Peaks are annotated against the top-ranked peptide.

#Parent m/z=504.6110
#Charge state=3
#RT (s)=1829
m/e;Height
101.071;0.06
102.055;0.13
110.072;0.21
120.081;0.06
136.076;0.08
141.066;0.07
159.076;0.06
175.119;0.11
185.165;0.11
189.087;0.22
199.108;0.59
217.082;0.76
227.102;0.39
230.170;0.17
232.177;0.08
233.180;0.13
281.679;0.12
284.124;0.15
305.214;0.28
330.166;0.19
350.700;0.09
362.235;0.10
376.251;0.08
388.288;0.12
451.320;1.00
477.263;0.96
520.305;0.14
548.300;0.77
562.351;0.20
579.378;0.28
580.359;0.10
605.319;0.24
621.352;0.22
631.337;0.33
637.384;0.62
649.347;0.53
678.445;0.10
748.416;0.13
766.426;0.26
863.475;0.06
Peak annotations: 451.32 [y1], 580.36 [y2], 637.38 [y3], 766.43 [y4], 863.48 [y5], 362.24 [b1], 477.26 [b2], 548.30 [b3], 649.35 [b4], 562.35 [y2-H2O], 281.68 [y2-H2O²⁺], 748.42 [y4-H2O], 631.34 [b4-H2O], 520.31 [a3], 621.35 [a4], 199.11 [internal TP], 227.10 [internal PE], 284.12 [internal PEG], 102.06 [immonium E], 305.21 [cleaved tag]
Best candidate: (+304.21)-GDATPEGEK(+304.21)
Probability correct: 99%
Calculated mass: 1510.8124 Da | Share of listed intensity explained: 69% | Backbone bonds with an ion: 8 of 8 | Protein: Hypoxia up-regulated protein 1 (HYOU1, Q9Y4L1) | Residues the ladder does not order: none

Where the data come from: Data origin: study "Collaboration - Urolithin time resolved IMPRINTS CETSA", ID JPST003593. The sample was obtained from Homo sapiens. Sample conditions: strain: HEK293; material: cells; fraction: 2. The digestion used trypsin. Instrument = Q Exactive; fragmentation = HCD.